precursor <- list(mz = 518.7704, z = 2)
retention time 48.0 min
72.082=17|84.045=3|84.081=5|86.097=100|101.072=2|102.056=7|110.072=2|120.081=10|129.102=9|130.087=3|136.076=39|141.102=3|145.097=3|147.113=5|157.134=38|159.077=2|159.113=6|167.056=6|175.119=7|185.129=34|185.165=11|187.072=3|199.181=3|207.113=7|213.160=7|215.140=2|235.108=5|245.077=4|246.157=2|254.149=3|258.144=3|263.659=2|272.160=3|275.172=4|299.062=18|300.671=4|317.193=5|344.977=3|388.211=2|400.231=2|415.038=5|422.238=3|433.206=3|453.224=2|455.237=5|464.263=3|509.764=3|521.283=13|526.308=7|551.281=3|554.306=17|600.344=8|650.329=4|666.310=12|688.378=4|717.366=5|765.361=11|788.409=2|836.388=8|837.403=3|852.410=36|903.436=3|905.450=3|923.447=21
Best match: IASVDEFQK, 99%
Modifications: none
Elemental formula: C46H73N11O16
Theoretical neutral mass: 1035.5237 Da
Precursor error: +2.5 ppm
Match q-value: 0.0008
Organism: Pristionchus pacificus
Annotation: 72.082 [imm(V)] | 84.045 [imm(E-H2O)] | 84.081 [imm(K-NH3)] | 86.097 [imm(L/I)] | 101.072 [imm(Q)] | 102.056 [imm(E)] | 120.081 [imm(F)] | 129.102 [y1-H2O] | 130.087 [y1-NH3] | 147.113 [y1] | 157.134 [a2] | 159.077 [internal AS] | 185.129 [b2] | 245.077 [internal DE] | 254.149 [b3-H2O] | 258.144 [y2-NH3] | 272.160 [b3] | 275.172 [y2] | 422.238 [y3] | 453.224 [y8-H2O++] | 509.764 [prec-H2O++] | 551.281 [y4] | 666.310 [y5] | 852.410 [y7] | 923.447 [y8]

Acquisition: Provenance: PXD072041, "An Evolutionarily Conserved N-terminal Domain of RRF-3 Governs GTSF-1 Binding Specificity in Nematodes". Organisms in this study: Caenorhabditis briggsae and Pristionchus pacificus. Conditions of this sample: material: whole animals (gravid adults); genotype: wild type; treatment: IgG control (rabbit IgG); time: adult; extract: immunoprecipitation. Proteolytic enzyme: trypsin. MS2 spectra: HCD, acquired on Q Exactive Plus.